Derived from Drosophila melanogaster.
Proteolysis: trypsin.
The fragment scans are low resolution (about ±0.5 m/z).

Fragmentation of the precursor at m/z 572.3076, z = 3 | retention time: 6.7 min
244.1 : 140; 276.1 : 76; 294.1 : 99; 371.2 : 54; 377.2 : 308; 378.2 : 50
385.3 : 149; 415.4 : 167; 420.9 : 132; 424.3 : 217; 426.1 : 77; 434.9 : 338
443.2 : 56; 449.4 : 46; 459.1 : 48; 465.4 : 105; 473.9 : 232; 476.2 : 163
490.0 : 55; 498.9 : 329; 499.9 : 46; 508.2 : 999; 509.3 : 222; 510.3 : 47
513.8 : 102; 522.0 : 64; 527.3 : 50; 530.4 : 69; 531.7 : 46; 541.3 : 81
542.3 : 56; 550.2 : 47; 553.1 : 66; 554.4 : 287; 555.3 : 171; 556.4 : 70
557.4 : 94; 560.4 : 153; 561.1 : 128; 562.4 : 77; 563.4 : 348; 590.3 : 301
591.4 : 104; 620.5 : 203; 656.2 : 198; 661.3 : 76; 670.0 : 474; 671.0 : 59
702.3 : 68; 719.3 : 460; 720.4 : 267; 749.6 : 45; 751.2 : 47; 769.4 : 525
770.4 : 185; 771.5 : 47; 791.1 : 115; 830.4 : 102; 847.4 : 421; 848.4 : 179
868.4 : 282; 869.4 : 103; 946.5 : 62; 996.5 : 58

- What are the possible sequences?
  1. VDRDAVLVQENVTTR: 99%

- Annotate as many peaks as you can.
  276.1 y2+, 371.2 b3+, 377.2 y3+, 378.2 y3+ 13C, 385.3 b7++, 415.4 y7-H2O++, 424.3 y7++, 434.9 b8++, 473.9 y8++, 476.2 y4+, 498.9 b9++, 530.4 y9++, 554.4 b10-H2O++, 557.4 b5+, 563.4 b10++, 590.3 y5+, 591.4 y5+ 13C, 620.5 b11++, 656.2 b6+, 670.0 b12++, 702.3 y6-NH3+, 719.3 y6+, 769.4 b7+, 770.4 b7+ 13C, 847.4 y7+, 848.4 y7+ 13C, 868.4 b8+, 869.4 b8+ 13C, 946.5 y8+, 996.5 b9+

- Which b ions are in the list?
  b3, b5, b6, b7, b8, b9, b10, b11 and b12.

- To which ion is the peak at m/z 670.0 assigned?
  At m/z 670.0: b12++, corresponding to the first 12 residues (VDRDAVLVQENV), charge 2+.